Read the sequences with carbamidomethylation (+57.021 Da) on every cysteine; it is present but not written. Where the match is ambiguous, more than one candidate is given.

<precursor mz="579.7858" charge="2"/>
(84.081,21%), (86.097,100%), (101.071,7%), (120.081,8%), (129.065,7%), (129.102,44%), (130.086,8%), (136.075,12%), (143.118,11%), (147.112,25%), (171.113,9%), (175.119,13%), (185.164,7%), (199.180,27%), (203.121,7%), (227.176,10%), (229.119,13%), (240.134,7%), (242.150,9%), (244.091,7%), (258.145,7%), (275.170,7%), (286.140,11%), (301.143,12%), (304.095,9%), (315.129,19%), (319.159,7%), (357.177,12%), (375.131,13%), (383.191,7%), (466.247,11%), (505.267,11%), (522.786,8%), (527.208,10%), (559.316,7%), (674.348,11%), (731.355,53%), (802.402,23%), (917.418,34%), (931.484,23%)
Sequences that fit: {"AGIDAPETEQK": "almost certain, 99%"}
Monoisotopic mass: 1157.5564 Da; Precursor error: +0.5 ppm; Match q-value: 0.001; Neutral mass: 1157.557 Da
Ion assignments: [(84.08, "Imm-K-NH3"), (86.10, "Imm-L/I"), (101.07, "a2"), (129.07, "b2"), (129.10, "y1-H2O"), (130.09, "y1-NH3"), (143.12, "internal-GI-CO"), (147.11, "y1"), (171.11, "internal-GI"), (229.12, "internal-ID"), (242.15, "b3"), (258.15, "y2-NH3"), (275.17, "y2"), (286.14, "internal-GID"), (357.18, "b4"), (731.36, "y6"), (917.42, "y8")]

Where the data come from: Proteins were proteolysed with trypsin.